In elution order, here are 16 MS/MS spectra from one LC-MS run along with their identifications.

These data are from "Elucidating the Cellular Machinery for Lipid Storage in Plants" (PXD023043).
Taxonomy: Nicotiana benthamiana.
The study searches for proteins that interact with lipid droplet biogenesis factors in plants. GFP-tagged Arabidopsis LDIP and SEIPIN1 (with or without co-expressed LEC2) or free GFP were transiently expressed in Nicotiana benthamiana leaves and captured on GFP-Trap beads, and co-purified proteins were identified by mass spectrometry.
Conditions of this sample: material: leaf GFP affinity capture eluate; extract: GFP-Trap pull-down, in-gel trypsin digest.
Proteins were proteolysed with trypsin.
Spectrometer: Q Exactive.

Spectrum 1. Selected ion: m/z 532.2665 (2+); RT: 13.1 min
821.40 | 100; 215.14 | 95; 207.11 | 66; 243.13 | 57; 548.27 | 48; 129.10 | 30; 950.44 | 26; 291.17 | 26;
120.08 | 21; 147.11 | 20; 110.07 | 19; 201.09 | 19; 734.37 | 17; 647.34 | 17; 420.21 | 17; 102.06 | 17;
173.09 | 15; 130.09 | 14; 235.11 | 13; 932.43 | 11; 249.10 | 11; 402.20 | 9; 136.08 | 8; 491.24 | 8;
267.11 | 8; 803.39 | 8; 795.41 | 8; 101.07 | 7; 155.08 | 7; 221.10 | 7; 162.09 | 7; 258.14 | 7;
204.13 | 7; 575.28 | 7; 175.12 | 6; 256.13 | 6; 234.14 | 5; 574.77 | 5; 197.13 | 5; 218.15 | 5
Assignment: IESSVGAEGSK
Confidence: secure, 99%
Monoisotopic mass: 1062.5193 Da | Intensity explained: 71% | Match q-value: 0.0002
Marked peaks: 102.06: imm E, 129.10: y1-H2O, 130.09: y1-NH3, 147.11: y1, 173.09: int AE-CO, 201.09: int AE, 215.14: a2, 234.14: y2, 243.13: b2, 291.17: y3, 402.20: y4-H2O, 420.21: y4, 491.24: y5, 548.27: y6, 647.34: y7, 734.37: y8, 803.39: y9-H2O, 821.40: y9, 932.43: y10-H2O, 950.44: y10

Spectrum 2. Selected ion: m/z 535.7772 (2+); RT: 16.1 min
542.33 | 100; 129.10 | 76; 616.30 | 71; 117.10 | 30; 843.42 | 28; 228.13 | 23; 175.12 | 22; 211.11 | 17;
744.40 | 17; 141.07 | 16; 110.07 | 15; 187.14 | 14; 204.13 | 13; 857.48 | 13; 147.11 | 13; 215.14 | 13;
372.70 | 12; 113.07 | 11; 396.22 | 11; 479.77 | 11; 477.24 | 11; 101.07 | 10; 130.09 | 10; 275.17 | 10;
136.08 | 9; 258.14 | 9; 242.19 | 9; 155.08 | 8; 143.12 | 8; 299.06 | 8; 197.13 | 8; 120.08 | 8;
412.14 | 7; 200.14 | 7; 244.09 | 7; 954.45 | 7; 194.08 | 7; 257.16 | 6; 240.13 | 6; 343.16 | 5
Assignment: VQDADPGLQK
Confidence: secure, 99%
Monoisotopic mass: 1069.5404 Da | Intensity explained: 50% | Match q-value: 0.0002
Marked peaks: 101.07: imm Q, 129.10: y1-H2O, 130.09: y1-NH3, 147.11: y1, 200.14: a2, 211.11: b2-NH3, 228.13: b2, 257.16: y2-H2O, 258.14: y2-NH3, 275.17: y2, 343.16: b3, 396.22: int PGLQ, 477.24: y9-H2O 2+, 542.33: y5, 843.42: y8, 954.45: y9-NH3

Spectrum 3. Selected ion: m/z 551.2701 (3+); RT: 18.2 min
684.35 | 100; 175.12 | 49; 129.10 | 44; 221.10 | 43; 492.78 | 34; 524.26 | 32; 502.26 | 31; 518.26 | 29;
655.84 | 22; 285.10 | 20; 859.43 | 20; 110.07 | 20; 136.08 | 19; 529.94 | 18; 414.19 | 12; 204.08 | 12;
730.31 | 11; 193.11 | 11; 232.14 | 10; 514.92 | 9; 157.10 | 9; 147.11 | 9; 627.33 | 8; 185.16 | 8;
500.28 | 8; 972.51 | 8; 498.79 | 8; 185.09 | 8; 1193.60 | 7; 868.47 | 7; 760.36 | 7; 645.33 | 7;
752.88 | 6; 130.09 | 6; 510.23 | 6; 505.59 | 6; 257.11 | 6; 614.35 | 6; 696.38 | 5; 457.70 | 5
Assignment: M[+15.9949]HGGGPDVTAGRPLDR
Confidence: probable, 90%
Monoisotopic mass: 1650.7896 Da | Intensity explained: 55% | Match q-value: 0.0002
Marked peaks: 110.07: imm H, 175.12: y1, 221.10: b2-CH4SO, 257.11: a2, 285.10: b2, 492.78: y9 2+, 500.28: y4, 502.26: y15 3+, 529.94: precursor-CH4SO 3+, 627.33: y12 2+, 655.84: y13 2+, 684.35: y14 2+, 696.38: y6-NH3, 752.88: y15 2+, 868.47: y8-NH3

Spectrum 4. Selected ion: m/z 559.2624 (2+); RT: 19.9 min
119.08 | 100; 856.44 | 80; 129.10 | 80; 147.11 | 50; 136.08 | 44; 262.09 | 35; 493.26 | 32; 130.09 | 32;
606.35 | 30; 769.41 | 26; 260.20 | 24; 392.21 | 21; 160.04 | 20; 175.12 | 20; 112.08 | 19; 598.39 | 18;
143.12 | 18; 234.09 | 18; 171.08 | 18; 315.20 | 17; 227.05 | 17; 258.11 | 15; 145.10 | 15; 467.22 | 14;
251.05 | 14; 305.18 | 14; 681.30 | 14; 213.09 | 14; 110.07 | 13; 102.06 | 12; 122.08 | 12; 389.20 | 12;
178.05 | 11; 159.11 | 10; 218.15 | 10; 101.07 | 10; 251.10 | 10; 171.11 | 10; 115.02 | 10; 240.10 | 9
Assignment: TC[+57.0215]SYLTSSAK
Confidence: secure, 99%
Monoisotopic mass: 1116.5121 Da | Intensity explained: 51% | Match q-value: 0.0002
Marked peaks: 129.10: y1-H2O, 130.09: y1-NH3, 136.08: imm Y, 147.11: y1, 218.15: y2, 234.09: a2, 251.10: int SY, 262.09: b2, 305.18: y3, 392.21: y4, 493.26: y5, 606.35: y6, 769.41: y7, 856.44: y8

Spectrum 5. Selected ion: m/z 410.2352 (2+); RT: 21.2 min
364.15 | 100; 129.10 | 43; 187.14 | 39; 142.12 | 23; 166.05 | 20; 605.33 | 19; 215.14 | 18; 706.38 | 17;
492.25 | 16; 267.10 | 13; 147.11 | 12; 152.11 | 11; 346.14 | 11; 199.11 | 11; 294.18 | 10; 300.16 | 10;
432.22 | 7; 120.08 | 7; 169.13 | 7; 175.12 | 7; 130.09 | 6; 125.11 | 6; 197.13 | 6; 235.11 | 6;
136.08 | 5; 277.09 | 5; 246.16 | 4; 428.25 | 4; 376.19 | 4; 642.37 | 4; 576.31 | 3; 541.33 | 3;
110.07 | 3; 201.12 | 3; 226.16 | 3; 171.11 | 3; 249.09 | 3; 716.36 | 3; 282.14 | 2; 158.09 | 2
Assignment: LTLKPTM[+15.9949]
Confidence: secure, 99%
Monoisotopic mass: 818.4572 Da | Intensity explained: 62% | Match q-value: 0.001
Marked peaks: 166.05: y1, 171.11: int PT-CO, 187.14: a2, 197.13: b2-H2O, 199.11: int PT, 215.14: b2, 226.16: int KP, 249.09: y2-H2O, 267.10: y2, 300.16: y3-CH4SO, 346.14: y3-H2O, 364.15: y3, 428.25: y4-CH4SO, 492.25: y4, 541.33: y5-CH4SO, 605.33: y5, 706.38: y6

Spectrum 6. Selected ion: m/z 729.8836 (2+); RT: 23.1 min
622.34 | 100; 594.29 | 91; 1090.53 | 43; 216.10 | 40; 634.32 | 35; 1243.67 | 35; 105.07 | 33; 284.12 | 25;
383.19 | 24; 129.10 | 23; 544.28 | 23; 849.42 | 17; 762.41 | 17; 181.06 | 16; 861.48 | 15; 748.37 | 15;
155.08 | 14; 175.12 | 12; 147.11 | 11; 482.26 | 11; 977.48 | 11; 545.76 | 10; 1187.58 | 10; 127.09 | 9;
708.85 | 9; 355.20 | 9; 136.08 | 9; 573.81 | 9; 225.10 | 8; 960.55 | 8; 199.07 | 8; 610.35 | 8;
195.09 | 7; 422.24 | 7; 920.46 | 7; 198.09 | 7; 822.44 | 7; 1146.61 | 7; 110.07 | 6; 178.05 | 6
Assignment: SQPGEVVKPDQFK
Confidence: secure, 99%
Monoisotopic mass: 1457.7514 Da | Intensity explained: 51% | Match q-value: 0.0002
Marked peaks: 129.10: y1-H2O, 147.11: y1, 198.09: b2-H2O, 199.07: b2-NH3, 216.10: b2, 284.12: int PGE, 383.19: int PGEV, 422.24: y3, 482.26: int PGEVV, 573.81: y10 2+, 610.35: int PGEVVK, 622.34: y11 2+, 634.32: y5, 762.41: y6, 861.48: y7, 960.55: y8, 1146.61: y10, 1243.67: y11

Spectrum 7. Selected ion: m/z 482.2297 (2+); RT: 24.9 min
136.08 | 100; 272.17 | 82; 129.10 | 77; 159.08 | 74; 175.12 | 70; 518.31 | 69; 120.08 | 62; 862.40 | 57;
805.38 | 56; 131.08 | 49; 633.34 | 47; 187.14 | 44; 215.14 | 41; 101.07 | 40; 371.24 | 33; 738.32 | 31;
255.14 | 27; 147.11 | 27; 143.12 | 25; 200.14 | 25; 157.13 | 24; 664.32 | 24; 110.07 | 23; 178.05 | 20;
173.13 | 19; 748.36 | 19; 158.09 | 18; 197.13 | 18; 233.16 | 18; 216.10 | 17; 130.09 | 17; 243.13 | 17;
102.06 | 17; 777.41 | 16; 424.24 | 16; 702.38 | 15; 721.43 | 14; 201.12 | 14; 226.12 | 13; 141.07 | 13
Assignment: TGGDDFVPR
Confidence: secure, 99%
Monoisotopic mass: 962.4458 Da | Intensity explained: 51% | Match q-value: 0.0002
Marked peaks: 120.08: imm F, 131.08: a2, 141.07: b2-H2O, 158.09: y1-NH3, 159.08: b2, 175.12: y1, 197.13: int VP, 216.10: b3, 255.14: y2-NH3, 272.17: y2, 371.24: y3, 518.31: y4, 633.34: y5, 748.36: y6, 805.38: y7, 862.40: y8

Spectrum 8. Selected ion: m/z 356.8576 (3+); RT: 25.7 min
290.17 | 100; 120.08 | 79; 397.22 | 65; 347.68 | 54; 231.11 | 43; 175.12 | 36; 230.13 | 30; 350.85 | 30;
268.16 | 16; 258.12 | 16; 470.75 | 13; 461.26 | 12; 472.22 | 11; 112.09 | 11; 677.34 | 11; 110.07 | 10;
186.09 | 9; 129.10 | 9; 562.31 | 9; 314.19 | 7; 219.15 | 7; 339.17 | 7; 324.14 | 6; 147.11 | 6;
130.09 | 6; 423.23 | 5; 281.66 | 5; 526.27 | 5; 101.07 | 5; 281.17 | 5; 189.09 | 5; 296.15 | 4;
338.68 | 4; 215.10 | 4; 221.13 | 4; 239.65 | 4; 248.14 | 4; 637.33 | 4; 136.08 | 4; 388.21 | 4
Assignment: QFVDTFRR
Confidence: secure, 99%
Monoisotopic mass: 1067.5512 Da | Intensity explained: 74% | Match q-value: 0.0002
Marked peaks: 101.07: a1, 112.09: imm R-NH3, 120.08: imm F, 175.12: y1, 215.10: int VD, 239.65: y3 2+, 248.14: a2, 258.12: b2-H2O, 281.17: y4-H2O 2+, 281.66: y4-NH3 2+, 290.17: y4 2+, 314.19: y2-NH3, 338.68: y5-H2O 2+, 339.17: y5-NH3 2+, 347.68: y5 2+, 350.85: precursor-H2O 3+, 388.21: y6-H2O 2+, 397.22: y6 2+, 461.26: y3-NH3, 470.75: y7 2+, 472.22: b4-H2O, 562.31: y4-NH3, 677.34: y5-NH3

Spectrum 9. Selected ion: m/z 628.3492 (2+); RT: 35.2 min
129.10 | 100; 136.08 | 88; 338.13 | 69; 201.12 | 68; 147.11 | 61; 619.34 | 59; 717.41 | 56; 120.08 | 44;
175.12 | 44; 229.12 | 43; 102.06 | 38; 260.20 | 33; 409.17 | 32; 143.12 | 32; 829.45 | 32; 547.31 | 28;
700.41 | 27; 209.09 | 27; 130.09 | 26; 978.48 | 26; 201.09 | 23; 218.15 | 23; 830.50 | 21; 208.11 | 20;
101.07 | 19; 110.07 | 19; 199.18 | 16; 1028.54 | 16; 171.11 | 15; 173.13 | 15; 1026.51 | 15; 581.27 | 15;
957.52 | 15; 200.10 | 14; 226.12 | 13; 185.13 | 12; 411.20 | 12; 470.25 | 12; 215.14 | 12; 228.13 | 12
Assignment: QPEALGISAELK
Confidence: secure, 99%
Monoisotopic mass: 1254.6820 Da | Intensity explained: 50% | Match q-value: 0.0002
Marked peaks: 101.07: a1, 102.06: imm E, 129.10: y1-H2O, 130.09: y1-NH3, 147.11: y1, 208.11: b2-H2O, 209.09: b2-NH3, 226.12: b2, 260.20: y2, 338.13: b3-NH3, 409.17: b4-NH3, 547.31: y5, 619.34: precursor-H2O 2+, 717.41: y7, 830.50: y8, 978.48: b10-H2O

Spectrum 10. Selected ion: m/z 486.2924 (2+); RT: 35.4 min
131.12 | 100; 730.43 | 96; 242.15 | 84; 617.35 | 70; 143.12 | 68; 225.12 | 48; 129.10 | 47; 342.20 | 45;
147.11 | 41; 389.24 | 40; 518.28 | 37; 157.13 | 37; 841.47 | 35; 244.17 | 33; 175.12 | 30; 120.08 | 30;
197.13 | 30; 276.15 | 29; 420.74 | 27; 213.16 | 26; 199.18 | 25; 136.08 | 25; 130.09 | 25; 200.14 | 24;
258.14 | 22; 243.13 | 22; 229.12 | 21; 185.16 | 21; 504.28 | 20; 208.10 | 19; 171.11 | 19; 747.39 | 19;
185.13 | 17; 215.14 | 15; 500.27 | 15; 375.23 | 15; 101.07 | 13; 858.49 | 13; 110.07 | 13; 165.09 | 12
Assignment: LQLVELEK
Confidence: secure, 99%
Monoisotopic mass: 970.5699 Da | Intensity explained: 60% | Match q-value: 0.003
Marked peaks: 101.07: imm Q, 129.10: y1-H2O, 130.09: y1-NH3, 147.11: y1, 185.16: int LV-CO, 213.16: int LV, 215.14: int EL-CO, 225.12: b2-NH3, 229.12: int VE, 242.15: b2, 243.13: int EL, 258.14: y2-H2O, 276.15: y2, 342.20: int LVE, 389.24: y3, 420.74: y7-H2O 2+, 500.27: y4-H2O, 518.28: y4, 617.35: y5, 730.43: y6, 841.47: y7-NH3, 858.49: y7

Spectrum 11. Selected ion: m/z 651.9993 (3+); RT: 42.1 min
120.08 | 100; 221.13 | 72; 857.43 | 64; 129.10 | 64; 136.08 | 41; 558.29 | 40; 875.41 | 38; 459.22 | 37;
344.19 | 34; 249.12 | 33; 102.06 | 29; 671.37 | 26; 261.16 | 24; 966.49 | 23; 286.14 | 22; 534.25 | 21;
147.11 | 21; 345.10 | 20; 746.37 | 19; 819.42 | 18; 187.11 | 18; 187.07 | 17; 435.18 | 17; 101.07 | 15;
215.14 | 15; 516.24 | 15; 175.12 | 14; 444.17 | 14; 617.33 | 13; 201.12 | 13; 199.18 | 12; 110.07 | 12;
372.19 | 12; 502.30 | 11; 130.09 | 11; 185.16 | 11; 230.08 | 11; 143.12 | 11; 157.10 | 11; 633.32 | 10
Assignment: IKGVEYEFIEEDLQNK
Confidence: secure, 99%
Monoisotopic mass: 1952.9731 Da | Intensity explained: 46% | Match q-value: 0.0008
Marked peaks: 101.07: imm Q, 102.06: imm E, 120.08: imm F, 129.10: y1-H2O, 130.09: y1-NH3, 136.08: imm Y, 147.11: y1, 261.16: y2, 286.14: int GVE, 372.19: y3-NH3, 502.30: y4, 617.33: y5, 746.37: y6, 819.42: b7, 875.41: y7, 966.49: b8

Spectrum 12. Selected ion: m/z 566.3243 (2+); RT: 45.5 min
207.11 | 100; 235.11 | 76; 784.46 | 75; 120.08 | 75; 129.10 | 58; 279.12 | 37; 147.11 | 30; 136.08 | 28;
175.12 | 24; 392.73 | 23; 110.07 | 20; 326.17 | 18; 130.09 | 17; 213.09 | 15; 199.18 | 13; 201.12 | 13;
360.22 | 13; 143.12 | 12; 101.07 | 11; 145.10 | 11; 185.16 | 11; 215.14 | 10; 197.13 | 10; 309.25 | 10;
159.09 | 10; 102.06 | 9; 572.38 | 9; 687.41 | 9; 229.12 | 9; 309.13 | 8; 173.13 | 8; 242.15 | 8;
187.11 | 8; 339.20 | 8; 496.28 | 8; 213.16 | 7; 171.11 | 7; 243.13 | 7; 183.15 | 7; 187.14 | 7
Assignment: SFIPDLVAAAK
Confidence: secure, 99%
Monoisotopic mass: 1130.6336 Da | Intensity explained: 70% | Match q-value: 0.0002
Marked peaks: 120.08: imm F, 129.10: y1-H2O, 130.09: y1-NH3, 143.12: int VA-CO, 147.11: y1, 171.11: int VA, 185.16: int LV-CO, 201.12: y2-NH3, 207.11: a2, 213.09: int PD, 213.16: int LV, 229.12: int DL, 235.11: b2, 242.15: int VAA, 326.17: int IPD, 360.22: y4, 392.73: y8 2+, 572.38: y6, 687.41: y7, 784.46: y8

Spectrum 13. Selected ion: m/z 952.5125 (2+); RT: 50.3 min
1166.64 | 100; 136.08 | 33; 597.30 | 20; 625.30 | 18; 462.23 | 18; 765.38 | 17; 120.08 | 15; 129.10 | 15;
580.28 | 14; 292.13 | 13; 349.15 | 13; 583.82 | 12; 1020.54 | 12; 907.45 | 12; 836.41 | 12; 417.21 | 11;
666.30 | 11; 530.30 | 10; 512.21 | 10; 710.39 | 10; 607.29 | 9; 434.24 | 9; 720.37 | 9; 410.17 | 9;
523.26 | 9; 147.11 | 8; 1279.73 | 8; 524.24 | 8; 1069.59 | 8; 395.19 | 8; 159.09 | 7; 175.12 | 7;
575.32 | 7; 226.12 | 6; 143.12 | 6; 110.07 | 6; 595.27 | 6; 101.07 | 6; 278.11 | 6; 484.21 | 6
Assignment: LGYGAYIPPAEEAAVAALK
Confidence: probable, 90%
Monoisotopic mass: 1903.0091 Da | Intensity explained: 62% | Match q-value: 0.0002 | Source protein: Elongation factor 1-gamma 2-like isoform X1 (LOC107766924, A0A1S3XN07)
Marked peaks: 129.10: y1-H2O, 136.08: imm Y, 143.12: a2, 147.11: y1, 278.11: int GYG, 292.13: int YGA, 349.15: int GYGA, 395.19: int PPAE, 434.24: a5, 462.23: b5, 524.24: int PPAEE, 583.82: y12 2+, 595.27: int PPAEEA, 597.30: a6, 607.29: b6-H2O, 625.30: b6, 720.37: b7-H2O, 1069.59: y11, 1166.64: y12, 1279.73: y13

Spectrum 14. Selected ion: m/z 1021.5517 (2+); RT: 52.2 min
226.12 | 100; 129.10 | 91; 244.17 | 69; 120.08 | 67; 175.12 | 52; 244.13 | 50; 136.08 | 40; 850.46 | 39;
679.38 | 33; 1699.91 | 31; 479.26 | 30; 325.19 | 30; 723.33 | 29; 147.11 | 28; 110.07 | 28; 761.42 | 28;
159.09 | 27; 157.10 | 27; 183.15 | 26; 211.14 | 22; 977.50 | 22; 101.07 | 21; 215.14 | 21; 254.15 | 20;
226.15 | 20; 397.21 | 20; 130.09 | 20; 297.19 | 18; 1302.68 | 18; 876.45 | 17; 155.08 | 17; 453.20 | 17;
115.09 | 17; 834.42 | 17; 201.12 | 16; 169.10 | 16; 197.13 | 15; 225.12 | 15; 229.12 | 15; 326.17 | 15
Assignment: GVSVPALDKDILWEFQPK
Confidence: probable, 90%
Monoisotopic mass: 2041.0884 Da | Intensity explained: 60% | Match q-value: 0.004
Marked peaks: 101.07: imm Q, 120.08: imm F, 129.10: a2, 130.09: y1-NH3, 147.11: y1, 157.10: b2, 159.09: imm W, 169.10: int PA, 197.13: int VP, 201.12: int LD-CO, 226.12: b3-H2O, 226.15: y2-H2O, 229.12: int LD, 244.13: b3, 244.17: y2, 325.19: b4-H2O, 397.21: int PALD, 834.42: y6, 850.46: y14 2+, 1699.91: y14

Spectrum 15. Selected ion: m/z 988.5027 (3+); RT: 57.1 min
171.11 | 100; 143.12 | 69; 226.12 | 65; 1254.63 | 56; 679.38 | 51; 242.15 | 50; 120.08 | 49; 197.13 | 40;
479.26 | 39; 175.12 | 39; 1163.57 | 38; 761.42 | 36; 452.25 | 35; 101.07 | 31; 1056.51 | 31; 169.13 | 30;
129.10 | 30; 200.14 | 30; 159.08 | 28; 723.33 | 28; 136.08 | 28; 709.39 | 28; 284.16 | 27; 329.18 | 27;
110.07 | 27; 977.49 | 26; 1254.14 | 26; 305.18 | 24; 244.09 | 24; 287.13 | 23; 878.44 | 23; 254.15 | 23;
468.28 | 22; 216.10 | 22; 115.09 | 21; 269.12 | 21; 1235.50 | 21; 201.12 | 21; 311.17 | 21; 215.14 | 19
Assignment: AVASQPVSIAIEAGGNDFQHYVSGIFTGK
Confidence: probable, 90%
Monoisotopic mass: 2962.4825 Da | Intensity explained: 51% | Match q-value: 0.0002 | Source protein: Actinidain (A0A1S5WM37)
Marked peaks: 101.07: imm Q, 110.07: imm H, 120.08: imm F, 129.10: y1-H2O, 136.08: imm Y, 143.12: a2, 171.11: b2, 242.15: b3, 269.12: int ASQ-H2O, 284.16: int PVS, 287.13: int ASQ, 305.18: y3, 311.17: b4-H2O, 329.18: b4, 452.25: y4, 468.28: int PVSIA, 709.39: y7, 1254.14: y24 2+, 1254.63: y24 2+ M+1

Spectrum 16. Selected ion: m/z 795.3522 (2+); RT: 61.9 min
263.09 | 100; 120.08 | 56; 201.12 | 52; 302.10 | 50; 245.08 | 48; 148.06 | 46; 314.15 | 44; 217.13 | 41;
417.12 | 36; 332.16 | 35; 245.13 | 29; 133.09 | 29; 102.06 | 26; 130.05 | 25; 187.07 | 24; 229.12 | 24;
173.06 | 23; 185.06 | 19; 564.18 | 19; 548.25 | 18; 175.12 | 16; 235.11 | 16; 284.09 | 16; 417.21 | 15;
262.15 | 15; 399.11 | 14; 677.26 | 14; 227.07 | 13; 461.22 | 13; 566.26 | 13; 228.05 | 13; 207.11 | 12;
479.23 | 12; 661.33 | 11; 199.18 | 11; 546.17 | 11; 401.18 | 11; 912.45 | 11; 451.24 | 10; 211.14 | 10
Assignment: FSPFSFSLIDGEDE
Confidence: secure, 99%
Monoisotopic mass: 1588.6933 Da | Intensity explained: 80% | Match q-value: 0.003 | Source protein: V-type proton ATPase subunit a (LOC107799704, A0A1S4AP74)
Marked peaks: 102.06: imm E, 120.08: imm F, 130.05: y1-H2O, 148.06: y1, 173.06: int DG, 187.07: int GE, 201.12: int SL, 207.11: a2, 217.13: int PF-CO, 229.12: int ID, 235.11: b2, 245.08: y2-H2O, 245.13: int PF, 263.09: y2, 284.09: int DGE-H2O, 302.10: int DGE, 314.15: b3-H2O, 332.16: b3, 417.12: int DGED, 461.22: b4-H2O, 479.23: b4, 546.17: y5-H2O, 548.25: b5-H2O, 564.18: y5, 566.26: b5, 677.26: y6